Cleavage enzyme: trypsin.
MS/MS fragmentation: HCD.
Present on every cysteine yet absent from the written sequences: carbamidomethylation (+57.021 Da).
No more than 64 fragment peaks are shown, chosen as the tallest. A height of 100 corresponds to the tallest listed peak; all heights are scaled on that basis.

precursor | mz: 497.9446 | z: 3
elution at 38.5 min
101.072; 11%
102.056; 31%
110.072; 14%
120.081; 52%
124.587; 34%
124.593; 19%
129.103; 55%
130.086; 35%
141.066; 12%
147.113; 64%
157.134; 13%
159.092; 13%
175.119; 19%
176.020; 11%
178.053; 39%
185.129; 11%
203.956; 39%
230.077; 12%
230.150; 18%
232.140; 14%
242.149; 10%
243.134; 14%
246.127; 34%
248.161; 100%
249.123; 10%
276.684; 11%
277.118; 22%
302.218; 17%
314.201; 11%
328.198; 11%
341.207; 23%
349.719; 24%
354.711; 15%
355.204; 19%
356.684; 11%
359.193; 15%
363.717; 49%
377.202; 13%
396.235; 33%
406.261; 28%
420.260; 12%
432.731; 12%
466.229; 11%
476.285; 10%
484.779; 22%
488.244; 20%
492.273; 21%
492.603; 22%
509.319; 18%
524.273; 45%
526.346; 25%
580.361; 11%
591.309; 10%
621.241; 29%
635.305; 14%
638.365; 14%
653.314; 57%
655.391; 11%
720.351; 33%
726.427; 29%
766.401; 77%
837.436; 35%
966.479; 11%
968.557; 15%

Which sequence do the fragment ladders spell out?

Precursor m/z 497.9446 at 3+ works out to 1490.812 Da neutral mass.

The y ladder begins at 19.018 (water plus a proton) and is read from the C-terminus:
y1 147.113: +128.095 = K
y2 248.161: +101.048 = T
y3 377.202: +129.041 = E
y4 524.273: +147.071 = F
y5 653.314: +129.041 = E
y6 766.401: +113.087 = L/I
y7 837.436: +71.035 = A
y8 966.479: +129.043 = E
From the final y ion to the full peptide (MH+): 525.34 = a stretch of undetermined residues

For the b series, read from the N-terminus and start from a proton (1.007):
b? 526.346: +525.339 = a stretch of undetermined residues
b? 655.391: +129.045 = E
b? 726.427: +71.036 = A
b? 968.557: +242.130 = a gap that fits E + L/I, or K + N (order open)

What the steps support is (525.339 Da)EALEFETK; they leave the rest open. Leu and Ile weigh the same, so both are written L.

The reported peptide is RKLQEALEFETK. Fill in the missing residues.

RKLQ accounts for the 525.339 gap (calc. 525.339).
Peptide mass: 1490.809 Da (calculated).

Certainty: near certain, 99%
Annotation: y1 +K 147.113, y2 +T 248.161, y3 +E 377.202, y4 +F 524.273, y5 +E 653.314, y6 +L 766.401, y7 +A 837.436, y8 +E 966.479, b4 526.346, b5 +E 655.391, b5 2+ 328.198, b6 +A 726.427, b6 2+ 363.717, b7 2+ +L 420.260, b8 +E 968.557, b8 2+ 484.779, y1-H2O 129.103, y1-NH3 130.086, y2-H2O 230.150, y3-H2O 359.193, y5-H2O 635.305, b4-NH3 509.319, b5-NH3 638.365, b6-H2O 2+ 354.711, b6-NH3 2+ 355.204, p-NH3 3+ 492.273, int AL-CO 157.134, int AL 185.129, int LQ 242.149, int LE 243.134, int EF-CO 249.123, int EF 277.118, immonium Q 101.072, immonium E 102.056, immonium F 120.081, p-NH3 3+ 13C 492.603